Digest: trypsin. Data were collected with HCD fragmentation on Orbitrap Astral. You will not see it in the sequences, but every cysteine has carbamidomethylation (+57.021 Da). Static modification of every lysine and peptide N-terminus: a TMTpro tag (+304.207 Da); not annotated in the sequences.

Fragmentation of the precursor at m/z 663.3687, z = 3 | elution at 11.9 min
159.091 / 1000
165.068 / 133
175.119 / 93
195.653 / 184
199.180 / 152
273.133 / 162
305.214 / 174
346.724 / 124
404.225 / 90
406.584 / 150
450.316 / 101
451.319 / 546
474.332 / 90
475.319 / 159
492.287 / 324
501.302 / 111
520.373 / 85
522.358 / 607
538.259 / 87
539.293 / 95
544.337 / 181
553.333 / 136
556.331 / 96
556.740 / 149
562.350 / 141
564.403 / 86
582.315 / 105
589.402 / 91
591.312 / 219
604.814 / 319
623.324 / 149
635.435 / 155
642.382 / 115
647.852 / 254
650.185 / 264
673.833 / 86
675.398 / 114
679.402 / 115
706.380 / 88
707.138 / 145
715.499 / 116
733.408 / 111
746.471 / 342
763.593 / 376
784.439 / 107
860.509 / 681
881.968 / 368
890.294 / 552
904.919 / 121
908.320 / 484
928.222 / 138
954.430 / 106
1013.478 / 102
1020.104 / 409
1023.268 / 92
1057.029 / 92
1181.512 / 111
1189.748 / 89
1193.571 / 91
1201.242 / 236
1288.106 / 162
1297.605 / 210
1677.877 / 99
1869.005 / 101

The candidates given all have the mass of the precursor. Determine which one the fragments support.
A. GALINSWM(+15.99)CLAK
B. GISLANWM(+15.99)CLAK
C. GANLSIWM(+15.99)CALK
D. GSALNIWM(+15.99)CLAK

GISLANWM(+15.99)CLAK, candidate B. b and y ions with a match: 4 for A, 7 for B, 4 for C and 4 for D.

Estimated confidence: high, 99%
Annotation:
451.319  y1
522.358  y2
635.435  y3
475.319  b2
562.350  b3
746.471  b5
860.509  b6
544.337  b3-H2O
159.091  imm W
305.214  tag ion